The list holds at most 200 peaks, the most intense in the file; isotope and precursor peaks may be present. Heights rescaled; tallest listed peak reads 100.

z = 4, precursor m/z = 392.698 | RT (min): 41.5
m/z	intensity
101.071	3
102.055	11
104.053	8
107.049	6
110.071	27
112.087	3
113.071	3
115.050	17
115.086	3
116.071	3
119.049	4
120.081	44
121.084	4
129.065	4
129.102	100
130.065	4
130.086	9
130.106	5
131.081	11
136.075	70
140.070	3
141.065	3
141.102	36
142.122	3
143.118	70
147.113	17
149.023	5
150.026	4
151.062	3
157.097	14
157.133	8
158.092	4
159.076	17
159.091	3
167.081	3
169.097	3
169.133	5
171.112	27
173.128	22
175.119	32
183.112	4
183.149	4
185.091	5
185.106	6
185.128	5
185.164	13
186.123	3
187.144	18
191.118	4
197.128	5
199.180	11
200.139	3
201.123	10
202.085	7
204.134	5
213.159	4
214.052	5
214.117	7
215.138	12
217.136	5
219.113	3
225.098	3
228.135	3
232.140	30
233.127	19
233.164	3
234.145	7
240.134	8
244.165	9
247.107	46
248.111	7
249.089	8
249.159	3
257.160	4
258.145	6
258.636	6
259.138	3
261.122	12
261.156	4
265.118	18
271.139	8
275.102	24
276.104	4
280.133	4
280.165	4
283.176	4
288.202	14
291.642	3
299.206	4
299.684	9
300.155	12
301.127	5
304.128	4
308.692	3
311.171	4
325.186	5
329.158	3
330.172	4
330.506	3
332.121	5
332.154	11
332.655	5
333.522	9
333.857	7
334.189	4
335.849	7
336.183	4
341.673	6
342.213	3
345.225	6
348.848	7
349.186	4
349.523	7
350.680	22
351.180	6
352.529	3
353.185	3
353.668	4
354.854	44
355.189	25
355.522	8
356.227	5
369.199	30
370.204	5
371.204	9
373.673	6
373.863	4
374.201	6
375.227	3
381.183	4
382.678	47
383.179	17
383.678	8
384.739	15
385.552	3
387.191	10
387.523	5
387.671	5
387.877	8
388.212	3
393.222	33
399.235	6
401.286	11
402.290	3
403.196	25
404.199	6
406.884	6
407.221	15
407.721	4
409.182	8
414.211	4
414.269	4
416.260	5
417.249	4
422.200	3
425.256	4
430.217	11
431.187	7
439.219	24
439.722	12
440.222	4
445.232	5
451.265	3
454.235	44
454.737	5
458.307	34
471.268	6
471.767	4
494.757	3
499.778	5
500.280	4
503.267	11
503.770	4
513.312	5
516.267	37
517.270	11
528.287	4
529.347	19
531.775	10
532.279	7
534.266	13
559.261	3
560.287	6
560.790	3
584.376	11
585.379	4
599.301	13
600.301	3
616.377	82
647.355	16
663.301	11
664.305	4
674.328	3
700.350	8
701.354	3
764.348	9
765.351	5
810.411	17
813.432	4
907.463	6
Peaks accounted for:
ion	m/z
y1	175.119
y2	232.140
y3	369.199
y3++	185.106
y4	516.267
y4++	258.636
y5	663.301
y5++	332.154
y6	764.348
y6++	382.678
y7++	439.219
y8++	560.287
y8+++	373.863
y9+++	406.884
y1-NH3	158.092
y5-CH4SO	599.301
y5-CH4SO++	300.155
y6-CH4SO	700.350
y6-CH4SO++	350.680
y6-H2O++	373.673
y7-CH4SO	813.432
y7-CH4SO++	407.221
y7-H2O++	430.217
y8-CH4SO++	528.287
b2-H2O	275.102
b3-H2O	332.121
b4-H2O	431.187
a1	102.055
a2	265.118
internal-GVK[GG]	399.235
imm M	104.053
imm H	110.071
imm R-NH3	112.087
imm F	120.081
imm Y	136.075
imm F isotope	121.084
y4++ isotope	259.138
b2-H2O isotope	276.104
y5++ isotope	332.655
y6-CH4SO++ isotope	351.180
y3 isotope	370.204
y6++ isotope	383.179
y6++ 2nd isotope	383.678
y7-CH4SO++ isotope	407.721
y7++ isotope	439.722
y7++ 2nd isotope	440.222
y4 isotope	517.270
y8++ isotope	560.790
y5-CH4SO isotope	600.301
y5 isotope	664.305
y6-CH4SO isotope	701.354
y6 isotope	765.351
Peptide call: EYGVK[GG]LTM[Oxidation]FHGR
Est. probability: 0.99
PTMs: a diglycine remnant of ubiquitin on K5 and oxidation on M8
Monoisotopic mass: 1566.7613 Da
Intensity explained: 32%
Cleavages seen: 9 of 11
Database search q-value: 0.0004
Probably mixed in: TGLPYIYHSK, 3+, precursor 393.55. Ions: y1 147.113, b2 159.076, y2 234.145, y3 371.204, b5 532.279, y4 534.266, y6 810.411, y7 907.463

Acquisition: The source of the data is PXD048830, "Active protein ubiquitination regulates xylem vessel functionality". Sample from Arabidopsis thaliana. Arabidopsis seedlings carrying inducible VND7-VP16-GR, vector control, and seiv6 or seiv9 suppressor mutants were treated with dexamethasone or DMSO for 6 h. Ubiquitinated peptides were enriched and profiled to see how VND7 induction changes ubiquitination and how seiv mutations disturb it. The sample: material: seedling; treatment: dexamethasone (DEX); dose: 10 uM; time: 6 h; medium: Murashige and Skoog medium; extract: ubiquitin remnant (K-ε-GG) peptide immunoprecipitation. Cleaved with trypsin. Acquisition details: instrument Q Exactive Plus, fragmentation HCD.